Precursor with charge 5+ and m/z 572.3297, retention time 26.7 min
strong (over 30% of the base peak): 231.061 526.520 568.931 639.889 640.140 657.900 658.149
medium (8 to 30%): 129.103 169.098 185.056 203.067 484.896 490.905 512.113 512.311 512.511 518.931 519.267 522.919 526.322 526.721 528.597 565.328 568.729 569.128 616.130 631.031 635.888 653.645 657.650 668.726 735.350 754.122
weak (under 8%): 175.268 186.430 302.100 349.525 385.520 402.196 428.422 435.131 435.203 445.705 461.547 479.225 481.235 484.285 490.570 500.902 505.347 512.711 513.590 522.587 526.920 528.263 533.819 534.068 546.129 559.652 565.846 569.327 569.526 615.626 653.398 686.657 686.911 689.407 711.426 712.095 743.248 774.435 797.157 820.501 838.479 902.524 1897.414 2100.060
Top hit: DDAPAKKKLSKKKLARQKEKMMRE (very likely, 90%)
Modifications: none | Molecular formula: C122H221N39O35S2 | Calculated monoisotopic mass: 2856.6154 Da | Matched intensity: 34% | Bonds covered: 11 of 23 | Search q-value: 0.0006 | Species: Trichoplusia ni | Neutral mass: 2856.612 Da | Stretches of unproven order: A5-K6, K13-M21, M22-E24
Fragment annotation:
a2	203.07
b2	231.06
b3	302.10
y3	435.20
b9 2+	484.29
y21 5+	512.11
y21 5+ isotope	512.31
y21 5+ 2nd isotope	512.51
y21 5+ 3rd isotope	512.71
y22 5+	526.32
y22 5+ isotope	526.52
y22 5+ 2nd isotope	526.72
y22 5+ 3rd isotope	526.92
prec-H2O 5+	568.73
prec-NH3 5+	568.93
prec-NH3 5+ isotope	569.13
prec-NH3 5+ 2nd isotope	569.33
prec-NH3 5+ 3rd isotope	569.53
y15 3+	631.03
y16 3+	668.73
y17 3+	711.43
y18 3+	754.12
y12 2+	774.44
y20 3+	820.50
y13 2+	838.48
y14 2+	902.52

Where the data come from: The analysed material came from Trichoplusia ni. Conditions of this sample: strain: High Five cells; material: purified recombinant human UBR4/KCMF1/CALM1 complex with copurified insect proteins; extract: HisTrap affinity and size-exclusion purification. Proteins were subjected to digestion with Asp-N. Fragmentation by HCD; spectra measured on Orbitrap Exploris 480.